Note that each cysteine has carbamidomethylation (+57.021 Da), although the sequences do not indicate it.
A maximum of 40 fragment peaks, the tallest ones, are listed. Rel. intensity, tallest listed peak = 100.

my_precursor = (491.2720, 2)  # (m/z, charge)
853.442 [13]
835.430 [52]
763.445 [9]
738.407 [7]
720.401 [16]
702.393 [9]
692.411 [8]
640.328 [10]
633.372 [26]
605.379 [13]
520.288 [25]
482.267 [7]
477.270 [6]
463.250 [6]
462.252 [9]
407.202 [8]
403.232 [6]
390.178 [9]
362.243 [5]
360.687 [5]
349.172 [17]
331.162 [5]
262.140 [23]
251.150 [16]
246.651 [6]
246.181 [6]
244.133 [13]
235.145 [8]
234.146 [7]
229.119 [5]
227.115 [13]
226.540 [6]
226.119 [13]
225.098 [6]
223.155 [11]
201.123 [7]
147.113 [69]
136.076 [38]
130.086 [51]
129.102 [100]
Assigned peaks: 147.113 = y1 +K | 262.140 = y2 +D | 349.172 = y3 +S | 462.252 = y4 +L | 738.407 = y6 +YI | 407.202 = b3 +SRY | 520.288 = b4 +I | 633.372 = b5 +L | 720.401 = b6 +S | 835.430 = b7 +D | 129.102 = y1-H2O | 130.086 = y1-NH3 | 331.162 = y3-H2O | 227.115 = b2-NH3 | 390.178 = b3-NH3 | 702.393 = b6-H2O | 605.379 = a5 | 692.411 = a6 | 482.267 = precursor-H2O^2 | 201.123 = int(LS) | 477.270 = int(YILS) | 136.076 = imm Y
Peptide: SRYILSDK - 0.99
Formula: C43H72N12O14
Calculated mass: 980.5291 Da
Error: +0.4 ppm
Share of listed intensity explained: 77%
Bonds covered: 6 of 7
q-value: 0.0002
From protein: Iron only hydrogenase large subunit (Ferpe_0857, H9UBS8)

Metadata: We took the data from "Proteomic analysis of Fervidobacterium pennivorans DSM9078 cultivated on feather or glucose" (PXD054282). This sample is of Fervidobacterium pennivorans DSM 9078 origin. The sample: strain: DSM 9078; genome: CP003260. Protease: trypsin. Instrument used: Orbitrap Exploris 480.